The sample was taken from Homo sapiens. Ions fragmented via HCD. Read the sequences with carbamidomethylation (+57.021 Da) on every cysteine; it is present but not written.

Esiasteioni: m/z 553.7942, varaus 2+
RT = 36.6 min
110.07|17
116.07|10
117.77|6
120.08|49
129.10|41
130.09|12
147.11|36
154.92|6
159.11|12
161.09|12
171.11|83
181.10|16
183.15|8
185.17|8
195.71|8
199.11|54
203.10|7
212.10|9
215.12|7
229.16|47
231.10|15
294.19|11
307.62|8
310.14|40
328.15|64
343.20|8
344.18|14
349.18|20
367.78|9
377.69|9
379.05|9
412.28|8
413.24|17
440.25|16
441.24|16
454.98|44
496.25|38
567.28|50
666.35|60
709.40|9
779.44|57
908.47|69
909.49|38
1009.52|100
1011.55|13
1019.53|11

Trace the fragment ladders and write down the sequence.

Precursor m/z 553.7942, charge 2+, neutral mass 1105.574 Da.

y fragments, read from the C-terminus, starting with one water and one proton (19.018):
y1 147.11: +128.09 = K
y3 349.18: +202.07 = maybe A + M, or D + S; order not shown
y4 496.25: +147.07 = F
y5 567.28: +71.03 = A
y6 666.35: +99.07 = V
y7 779.44: +113.09 = L/I
y8 908.47: +129.03 = E
y9 1009.52: +101.05 = T
Last y ion to whole peptide (MH+): 97.06 = P

b fragments, read from the N-terminus, starting with one proton (1.007):
b2 199.11: +198.10 = maybe P + T; order not shown
b3 328.15: +129.04 = E
b4 441.24: +113.09 = L/I

So far the sequence reads PTELVAF[202.07 Da]K, with masses in place of the unread parts. L stands for leucine or isoleucine, which have the same mass.

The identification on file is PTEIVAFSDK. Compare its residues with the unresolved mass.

202.07: SD, 202.059 by calculation
Total: 1105.566 Da calculated, 1105.574 Da from the precursor.

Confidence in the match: 99%
Identified fragments: 120.08 imm. F, 129.10 y(1)-H2O, 130.09 y(1)-NH3, 147.11 y(1), 171.11 a(2), 181.10 b(2)-H2O, 199.11 b(2), 203.10 int(TE-CO), 231.10 int(TE), 310.14 b(3)-H2O, 328.15 b(3), 349.18 y(3), 413.24 a(4), 441.24 b(4), 496.25 y(4), 567.28 y(5), 666.35 y(6), 779.44 y(7), 908.47 y(8), 1009.52 y(9)